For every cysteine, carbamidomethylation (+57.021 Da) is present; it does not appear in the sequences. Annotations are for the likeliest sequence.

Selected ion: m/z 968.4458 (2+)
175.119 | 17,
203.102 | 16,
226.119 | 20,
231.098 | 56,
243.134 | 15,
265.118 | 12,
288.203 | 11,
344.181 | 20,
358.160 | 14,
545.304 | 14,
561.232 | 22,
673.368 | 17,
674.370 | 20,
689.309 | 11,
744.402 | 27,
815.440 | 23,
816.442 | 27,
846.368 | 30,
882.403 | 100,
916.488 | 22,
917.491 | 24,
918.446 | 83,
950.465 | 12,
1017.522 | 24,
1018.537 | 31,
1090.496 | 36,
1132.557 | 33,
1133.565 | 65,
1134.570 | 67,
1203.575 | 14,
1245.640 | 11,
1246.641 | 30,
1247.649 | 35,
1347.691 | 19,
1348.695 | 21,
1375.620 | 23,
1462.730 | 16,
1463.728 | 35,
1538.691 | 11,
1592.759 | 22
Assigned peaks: y1 175.12 | PGA internal 226.12 | PGAYGD internal 561.23 | y18^2 882.40 | y9 918.45 | y11 1090.50 | y12 1203.58 | y14 1375.62 | y15 1538.69
Candidate: ATPGAYGDIGDPAASWSGSR
Conf.: 0.90
Modified residues: none; Chemical formula: C83H122N24O30; Calculated mass: 1934.8759 Da; Intensity explained: 29%; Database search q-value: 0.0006; Order taken from the database: A1-T2, P3-A5, G7-D8, G10-D11, P12-S19

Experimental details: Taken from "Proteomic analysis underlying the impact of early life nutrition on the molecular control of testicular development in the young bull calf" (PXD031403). Organism(s): Bos taurus. Experimental condition: material: testes parenchyma. Digestion protease: trypsin. The spectra come from Q Exactive, and fragmentation was by HCD.